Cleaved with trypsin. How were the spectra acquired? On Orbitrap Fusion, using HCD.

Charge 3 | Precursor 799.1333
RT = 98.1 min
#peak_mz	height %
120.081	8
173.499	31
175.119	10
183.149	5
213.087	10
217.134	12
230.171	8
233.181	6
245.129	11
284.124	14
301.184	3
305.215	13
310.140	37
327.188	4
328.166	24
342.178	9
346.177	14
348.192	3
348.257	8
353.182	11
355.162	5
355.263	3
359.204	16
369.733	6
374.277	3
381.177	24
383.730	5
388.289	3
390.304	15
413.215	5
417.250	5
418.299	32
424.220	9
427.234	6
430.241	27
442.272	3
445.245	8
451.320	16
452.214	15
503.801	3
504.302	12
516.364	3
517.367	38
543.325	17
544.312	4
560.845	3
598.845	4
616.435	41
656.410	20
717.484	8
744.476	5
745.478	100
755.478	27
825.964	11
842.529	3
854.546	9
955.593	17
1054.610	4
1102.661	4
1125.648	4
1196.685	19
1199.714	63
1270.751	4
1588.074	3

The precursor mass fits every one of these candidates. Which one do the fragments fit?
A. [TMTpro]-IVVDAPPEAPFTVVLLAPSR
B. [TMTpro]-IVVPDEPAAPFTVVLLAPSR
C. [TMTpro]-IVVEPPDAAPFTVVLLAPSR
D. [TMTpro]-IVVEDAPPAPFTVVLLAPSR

[TMTpro]-IVVEPPDAAPFTVVLLAPSR, labeled C. The matched b and y ions number 16 for A, 17 for B, 20 for C and 18 for D.

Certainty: 99%
Assigned peaks:
  745.478 b4
  1199.714 y11
  616.435 b3
  517.367 b2
  310.140 int(PPD)
  418.299 b1
  755.478 y7
  430.241 y4
  328.166 int(PFT-H2O)
  381.177 int(PPDA)
  656.410 y6
  1196.685 b9
  543.325 y5
  955.593 y9
  359.204 y3
  452.214 int(PPDAA)
  390.304 a1
  284.124 int(PDA)
  346.177 int(PFT)
  305.215 cleaved tag
  217.134 int(PF-CO)
  245.129 int(PF)
  825.964 y16^2
  175.119 y1
  213.087 int(PD)
  342.178 y3-NH3
  854.546 y8
  445.245 int(PFTV)
  717.484 a4
  120.081 F immonium
  369.733 y7-NH3^2
  355.162 int(PDAA)
  413.215 y4-NH3
  1054.610 b7
  1102.661 y10
  544.312 int(PFTVV)
  1125.648 b8
  1270.751 y12
  842.529 b5
  348.192 int(FTV)